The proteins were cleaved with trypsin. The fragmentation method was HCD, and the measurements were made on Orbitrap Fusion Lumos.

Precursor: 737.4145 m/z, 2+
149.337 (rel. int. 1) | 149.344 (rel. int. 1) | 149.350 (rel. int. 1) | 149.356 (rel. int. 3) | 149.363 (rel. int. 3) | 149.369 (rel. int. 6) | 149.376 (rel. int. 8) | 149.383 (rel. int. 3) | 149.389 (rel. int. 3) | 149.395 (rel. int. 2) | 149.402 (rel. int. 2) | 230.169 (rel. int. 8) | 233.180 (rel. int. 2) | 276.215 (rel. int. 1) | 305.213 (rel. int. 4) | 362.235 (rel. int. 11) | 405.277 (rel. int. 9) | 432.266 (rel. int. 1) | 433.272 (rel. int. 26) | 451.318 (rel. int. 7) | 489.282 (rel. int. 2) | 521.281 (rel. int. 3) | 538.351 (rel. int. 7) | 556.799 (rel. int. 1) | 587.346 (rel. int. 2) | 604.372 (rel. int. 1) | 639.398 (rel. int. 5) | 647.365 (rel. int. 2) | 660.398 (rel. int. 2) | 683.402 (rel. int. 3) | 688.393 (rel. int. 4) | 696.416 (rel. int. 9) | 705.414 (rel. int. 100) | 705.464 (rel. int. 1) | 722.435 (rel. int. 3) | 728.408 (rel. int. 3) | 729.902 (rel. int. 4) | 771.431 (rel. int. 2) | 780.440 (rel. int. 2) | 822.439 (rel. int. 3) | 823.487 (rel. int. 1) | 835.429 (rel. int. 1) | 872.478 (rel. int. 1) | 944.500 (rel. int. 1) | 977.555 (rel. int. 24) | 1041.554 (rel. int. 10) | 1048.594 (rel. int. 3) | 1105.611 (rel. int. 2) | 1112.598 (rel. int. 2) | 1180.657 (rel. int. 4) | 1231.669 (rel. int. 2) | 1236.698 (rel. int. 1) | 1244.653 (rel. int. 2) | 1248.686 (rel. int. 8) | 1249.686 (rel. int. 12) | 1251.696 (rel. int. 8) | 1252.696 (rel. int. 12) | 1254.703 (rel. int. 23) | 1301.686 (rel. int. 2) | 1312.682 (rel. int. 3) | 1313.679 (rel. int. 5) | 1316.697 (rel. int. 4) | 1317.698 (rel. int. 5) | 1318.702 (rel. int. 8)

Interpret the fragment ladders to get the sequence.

A neutral mass of 1472.814 Da follows from the precursor at m/z 737.4145 with charge 2+.

y ladder as read from the C-terminus, with water plus a proton (19.018) as the base:
y1 451.318: +432.300 = K(+304.21)
y2 538.351: +87.033 = S
y3 639.398: +101.047 = T
y(n) 944.500: +305.102 = a gap, not read here
y(n) 1041.554: +97.054 = P
y(n) 1112.598: +71.044 = A
Step from the final y ion to the whole peptide (MH+): 361.22 = G with the terminal +304.21

b ladder as read from the N-terminus, with a proton (1.007) as the base:
b1 362.235: +361.228 = G with the terminal +304.21
b2 433.272: +71.037 = A
b4 587.346: +154.074 = a gap that fits G + P (order open)
b5 688.393: +101.047 = T
b6 835.429: +147.036 = M(+15.99)
How far from the last b ion to MH+ minus water? 620.38 = a gap, not read here

Across the two ladders, b 587.346 to the complement of y 944.500: 57.02 = G

Result: [TMTpro]-GAPGTM[Oxidation]TSK[TMTpro], 1472.815 Da (calculated).

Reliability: 99%
Peak identities:
ion	m/z
y1 +K[TMTpro]	451.318
y2 +S	538.351
y3 +T	639.398
y6 +GTM[Oxidation]	944.500
y7 +P	1041.554
y7^2	521.281
y8 +A	1112.598
y8^2	556.799
b1 +[TMTpro]-G	362.235
b2 +A	433.272
b4 +PG	587.346
b5 +T	688.393
b6 +M[Oxidation]	835.429
y4-CH4SO	722.435
y5-CH4SO	823.487
y7-CH4SO	977.555
y7-CH4SO^2	489.282
y8-CH4SO	1048.594
b6-CH4SO	771.431
b7-CH4SO	872.478
a2	405.277
a5	660.398
precursor-CH4SO^2	705.414
precursor-H2O^2	728.408
intact tag	305.213